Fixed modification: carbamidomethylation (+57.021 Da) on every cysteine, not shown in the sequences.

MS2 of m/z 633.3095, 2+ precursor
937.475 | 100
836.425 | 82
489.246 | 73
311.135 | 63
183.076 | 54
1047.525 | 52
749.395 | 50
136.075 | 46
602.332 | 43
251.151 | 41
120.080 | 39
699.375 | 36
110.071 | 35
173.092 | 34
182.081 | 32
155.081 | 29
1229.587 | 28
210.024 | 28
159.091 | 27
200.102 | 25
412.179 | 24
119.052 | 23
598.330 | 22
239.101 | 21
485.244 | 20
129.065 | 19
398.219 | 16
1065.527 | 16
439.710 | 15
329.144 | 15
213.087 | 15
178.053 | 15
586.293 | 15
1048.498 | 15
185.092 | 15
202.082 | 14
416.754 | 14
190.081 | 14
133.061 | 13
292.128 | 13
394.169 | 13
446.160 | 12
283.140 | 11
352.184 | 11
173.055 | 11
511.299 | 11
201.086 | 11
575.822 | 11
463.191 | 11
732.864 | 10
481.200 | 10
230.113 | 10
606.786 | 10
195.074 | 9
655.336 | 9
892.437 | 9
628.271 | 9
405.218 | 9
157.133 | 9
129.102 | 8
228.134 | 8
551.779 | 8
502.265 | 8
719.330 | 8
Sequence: EAQTSFLHLGY
How sure: 99%
Also possible: none found
Precursor error: -3.4 ppm
Explained intensity: 62%
Backbone bonds with an ion: 9 of 10
Source protein: ATP-dependent RNA helicase DDX1 (DDX1, Q92499)
Protein positions: 721-731
Species: Homo sapiens
Observed mass: 1264.604 Da
Specificity: one end was not made by the enzyme
Residues whose order the peaks leave open: E1-A2
Fragment assignments:
937.475 | 100 (y8)
836.425 | 82 (y7)
489.246 | 73 (y4)
311.135 | 63 (b3-18)
183.076 | 54 (b2-18)
1047.525 | 52 (y9-18)
749.395 | 50 (y6)
136.075 | 46 (immonium Y)
602.332 | 43 (y5)
251.151 | 41 (int(LH))
120.080 | 39 (immonium F)
699.375 | 36 (none)
110.071 | 35 (immonium H)
173.092 | 34 (a2)
182.081 | 32 (y1)
155.081 | 29 (none)
1229.587 | 28 (none)
210.024 | 28 (none)
159.091 | 27 (none)
200.102 | 25 (int(AQ))
412.179 | 24 (b4-18)
119.052 | 23 (none)
598.330 | 22 (none)
239.101 | 21 (y2)
485.244 | 20 (none)
129.065 | 19 (none)
398.219 | 16 (int(FLH))
1065.527 | 16 (y9)
439.710 | 15 (none)
329.144 | 15 (b3)
213.087 | 15 (none)
178.053 | 15 (none)
586.293 | 15 (none)
1048.498 | 15 (y9-17)
185.092 | 15 (none)
202.082 | 14 (none)
416.754 | 14 (none)
190.081 | 14 (none)
133.061 | 13 (none)
292.128 | 13 (none)
394.169 | 13 (none)
446.160 | 12 (none)
283.140 | 11 (none)
352.184 | 11 (y3)
173.055 | 11 (none)
511.299 | 11 (int(FLHL))
201.086 | 11 (b2)
575.822 | 11 (none)
463.191 | 11 (none)
732.864 | 10 (none)
481.200 | 10 (none)
230.113 | 10 (int(QT))
606.786 | 10 (none)
195.074 | 9 (none)
655.336 | 9 (none)
892.437 | 9 (none)
628.271 | 9 (none)
405.218 | 9 (none)
157.133 | 9 (none)
129.102 | 8 (none)
228.134 | 8 (none)
551.779 | 8 (none)
502.265 | 8 (none)
719.330 | 8 (none)

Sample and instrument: The sample derives from Homo sapiens. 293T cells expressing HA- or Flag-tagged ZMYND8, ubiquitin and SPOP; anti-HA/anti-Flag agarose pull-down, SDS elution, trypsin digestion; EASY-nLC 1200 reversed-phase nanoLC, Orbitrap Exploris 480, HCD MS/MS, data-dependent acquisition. Sample conditions: strain: HEK293T; material: cell lysate immunoprecipitate; genotype: overexpression of tagged ZMYND8, ubiquitin and SPOP. Enzyme: trypsin. Fragments with a clear isotope pattern were recalculated as singly charged ions.